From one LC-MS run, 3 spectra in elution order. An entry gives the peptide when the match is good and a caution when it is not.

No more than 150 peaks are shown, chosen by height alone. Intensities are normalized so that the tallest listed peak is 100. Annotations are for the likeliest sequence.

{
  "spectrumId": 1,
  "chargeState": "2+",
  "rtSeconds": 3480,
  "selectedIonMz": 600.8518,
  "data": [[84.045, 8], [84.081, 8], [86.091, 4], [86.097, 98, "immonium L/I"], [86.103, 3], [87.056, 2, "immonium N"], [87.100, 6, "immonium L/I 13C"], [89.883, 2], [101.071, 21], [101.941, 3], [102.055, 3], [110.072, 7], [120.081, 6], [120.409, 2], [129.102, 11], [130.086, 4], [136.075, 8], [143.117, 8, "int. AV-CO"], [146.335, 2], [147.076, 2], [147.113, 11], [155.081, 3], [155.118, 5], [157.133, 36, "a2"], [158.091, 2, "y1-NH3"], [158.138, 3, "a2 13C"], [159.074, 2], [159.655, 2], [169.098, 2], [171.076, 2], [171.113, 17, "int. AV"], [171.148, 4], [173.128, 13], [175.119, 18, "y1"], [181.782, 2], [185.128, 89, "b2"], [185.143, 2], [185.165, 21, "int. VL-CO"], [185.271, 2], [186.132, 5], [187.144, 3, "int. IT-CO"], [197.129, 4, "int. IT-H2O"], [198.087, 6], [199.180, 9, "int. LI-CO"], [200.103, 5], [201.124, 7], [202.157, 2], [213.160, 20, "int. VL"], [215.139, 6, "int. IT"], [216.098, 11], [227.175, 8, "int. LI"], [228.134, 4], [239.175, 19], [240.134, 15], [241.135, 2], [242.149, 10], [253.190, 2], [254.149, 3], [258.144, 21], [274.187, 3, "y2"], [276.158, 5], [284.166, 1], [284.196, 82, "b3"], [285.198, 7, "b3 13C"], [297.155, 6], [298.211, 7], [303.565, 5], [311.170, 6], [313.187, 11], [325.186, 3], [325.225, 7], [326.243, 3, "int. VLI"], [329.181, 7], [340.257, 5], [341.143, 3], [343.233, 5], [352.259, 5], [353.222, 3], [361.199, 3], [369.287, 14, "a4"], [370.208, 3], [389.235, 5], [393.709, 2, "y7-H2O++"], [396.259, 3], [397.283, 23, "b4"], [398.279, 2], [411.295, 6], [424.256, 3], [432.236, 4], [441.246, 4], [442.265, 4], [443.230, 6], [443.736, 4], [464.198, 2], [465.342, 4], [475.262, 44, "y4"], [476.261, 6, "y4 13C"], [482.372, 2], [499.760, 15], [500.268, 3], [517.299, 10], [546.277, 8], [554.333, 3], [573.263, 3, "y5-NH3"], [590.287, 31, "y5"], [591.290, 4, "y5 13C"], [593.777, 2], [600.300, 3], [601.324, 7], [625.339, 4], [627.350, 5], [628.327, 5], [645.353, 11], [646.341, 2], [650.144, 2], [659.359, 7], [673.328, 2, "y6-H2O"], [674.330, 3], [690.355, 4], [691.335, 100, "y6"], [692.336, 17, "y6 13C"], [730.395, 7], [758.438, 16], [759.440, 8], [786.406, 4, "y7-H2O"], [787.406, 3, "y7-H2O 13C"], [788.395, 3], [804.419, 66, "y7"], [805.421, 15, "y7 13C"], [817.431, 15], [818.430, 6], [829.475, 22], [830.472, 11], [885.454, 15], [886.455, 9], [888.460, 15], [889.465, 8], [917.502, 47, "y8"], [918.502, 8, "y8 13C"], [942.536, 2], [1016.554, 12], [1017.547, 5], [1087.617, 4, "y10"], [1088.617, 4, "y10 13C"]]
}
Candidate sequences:
#1 LAVLITN(deam)SNVR [very strong, 99%]

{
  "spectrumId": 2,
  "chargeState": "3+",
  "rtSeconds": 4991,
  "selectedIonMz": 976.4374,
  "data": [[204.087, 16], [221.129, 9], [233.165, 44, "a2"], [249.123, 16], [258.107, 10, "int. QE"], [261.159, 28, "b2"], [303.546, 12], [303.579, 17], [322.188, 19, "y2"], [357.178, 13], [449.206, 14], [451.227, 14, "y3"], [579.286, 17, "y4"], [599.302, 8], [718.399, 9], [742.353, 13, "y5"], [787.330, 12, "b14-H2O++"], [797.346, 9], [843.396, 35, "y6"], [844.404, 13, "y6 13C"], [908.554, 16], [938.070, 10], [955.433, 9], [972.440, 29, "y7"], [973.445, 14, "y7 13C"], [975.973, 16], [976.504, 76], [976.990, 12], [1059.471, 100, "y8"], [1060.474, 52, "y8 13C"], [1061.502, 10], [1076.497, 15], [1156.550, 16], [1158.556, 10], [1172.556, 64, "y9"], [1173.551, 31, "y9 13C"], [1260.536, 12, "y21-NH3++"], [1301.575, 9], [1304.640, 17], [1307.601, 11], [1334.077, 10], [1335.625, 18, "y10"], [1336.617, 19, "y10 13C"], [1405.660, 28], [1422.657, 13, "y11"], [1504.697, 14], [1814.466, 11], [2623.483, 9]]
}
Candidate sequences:
#1 LFEGENEHLSSM(ox)NSYLSETYQEFR isolated at M+1 [moderate, 75%]
#2 LFEGEN(deam)EHLSSM(ox)NSYLSETYQEFR [very weak, 5%]
#3 anything else [very weak, 20%]
The 1 Da shift has two readings: isotope or deamidation.

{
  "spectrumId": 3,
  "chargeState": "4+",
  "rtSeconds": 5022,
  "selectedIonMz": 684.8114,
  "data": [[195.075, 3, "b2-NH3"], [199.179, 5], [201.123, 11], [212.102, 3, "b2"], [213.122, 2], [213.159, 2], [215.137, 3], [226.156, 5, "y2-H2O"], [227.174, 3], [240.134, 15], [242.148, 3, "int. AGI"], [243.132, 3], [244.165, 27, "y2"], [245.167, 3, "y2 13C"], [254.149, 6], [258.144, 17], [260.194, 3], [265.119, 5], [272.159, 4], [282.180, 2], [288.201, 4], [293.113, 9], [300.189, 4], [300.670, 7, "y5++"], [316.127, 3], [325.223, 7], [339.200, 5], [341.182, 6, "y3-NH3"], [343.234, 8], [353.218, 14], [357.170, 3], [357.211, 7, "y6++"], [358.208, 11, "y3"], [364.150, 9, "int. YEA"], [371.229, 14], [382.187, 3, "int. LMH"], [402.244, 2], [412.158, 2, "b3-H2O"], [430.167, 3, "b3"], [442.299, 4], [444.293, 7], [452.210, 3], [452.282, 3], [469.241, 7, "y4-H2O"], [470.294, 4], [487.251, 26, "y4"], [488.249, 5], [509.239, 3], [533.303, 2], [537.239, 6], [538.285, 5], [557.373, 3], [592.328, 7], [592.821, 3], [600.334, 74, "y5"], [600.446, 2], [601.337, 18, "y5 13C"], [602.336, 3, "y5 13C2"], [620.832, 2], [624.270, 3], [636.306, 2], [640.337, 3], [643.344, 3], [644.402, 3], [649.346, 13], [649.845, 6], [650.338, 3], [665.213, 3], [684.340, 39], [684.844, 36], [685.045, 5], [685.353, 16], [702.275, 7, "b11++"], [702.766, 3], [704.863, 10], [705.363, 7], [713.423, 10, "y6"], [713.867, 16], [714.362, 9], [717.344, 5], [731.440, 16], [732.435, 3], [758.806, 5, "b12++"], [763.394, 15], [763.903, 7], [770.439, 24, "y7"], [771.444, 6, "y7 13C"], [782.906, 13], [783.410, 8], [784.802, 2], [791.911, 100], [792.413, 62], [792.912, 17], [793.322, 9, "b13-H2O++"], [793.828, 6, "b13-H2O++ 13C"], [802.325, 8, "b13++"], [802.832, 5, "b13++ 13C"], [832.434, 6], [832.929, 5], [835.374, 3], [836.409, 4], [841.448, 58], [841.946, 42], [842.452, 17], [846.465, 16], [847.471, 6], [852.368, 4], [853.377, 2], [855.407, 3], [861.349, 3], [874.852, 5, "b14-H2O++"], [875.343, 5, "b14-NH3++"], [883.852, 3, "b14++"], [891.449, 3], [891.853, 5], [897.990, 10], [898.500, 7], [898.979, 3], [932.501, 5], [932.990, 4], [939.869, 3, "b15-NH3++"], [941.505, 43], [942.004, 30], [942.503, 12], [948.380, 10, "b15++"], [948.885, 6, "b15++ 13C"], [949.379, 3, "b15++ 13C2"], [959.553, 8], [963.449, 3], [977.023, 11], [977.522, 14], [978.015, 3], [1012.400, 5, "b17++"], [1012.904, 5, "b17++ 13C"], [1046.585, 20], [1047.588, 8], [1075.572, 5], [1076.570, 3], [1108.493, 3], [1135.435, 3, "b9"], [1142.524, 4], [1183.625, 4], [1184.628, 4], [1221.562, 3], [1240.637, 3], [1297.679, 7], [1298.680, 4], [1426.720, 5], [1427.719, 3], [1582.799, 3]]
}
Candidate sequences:
#1 NPW(diox)SM(ox)DENLMHISYEAGILENPK [weak, 40%]
#2 NPW(diox)SMDENLM(ox)HISYEAGILENPK [very weak, 35%]
#3 NPWSM(ox)DENLM(diox)HISYEAGILENPK [very weak, 10%]
#4 anything else [very weak, 15%]
Localization is not certain.

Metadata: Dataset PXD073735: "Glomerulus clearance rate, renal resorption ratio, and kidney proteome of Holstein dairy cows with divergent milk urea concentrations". In terms of species, the sample is from Bos taurus. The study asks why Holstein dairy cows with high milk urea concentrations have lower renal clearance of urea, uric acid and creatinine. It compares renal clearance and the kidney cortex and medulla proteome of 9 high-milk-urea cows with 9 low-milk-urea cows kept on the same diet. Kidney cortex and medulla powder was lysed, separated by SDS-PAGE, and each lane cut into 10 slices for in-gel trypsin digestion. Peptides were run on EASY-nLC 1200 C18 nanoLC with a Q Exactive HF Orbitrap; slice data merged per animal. Recorded for this sample: strain: German Holstein; material: kidney cortex and medulla; medium: total mixed ration, 15% crude protein. Protein digestion was performed with trypsin. Instrument of acquisition: Q Exactive HF.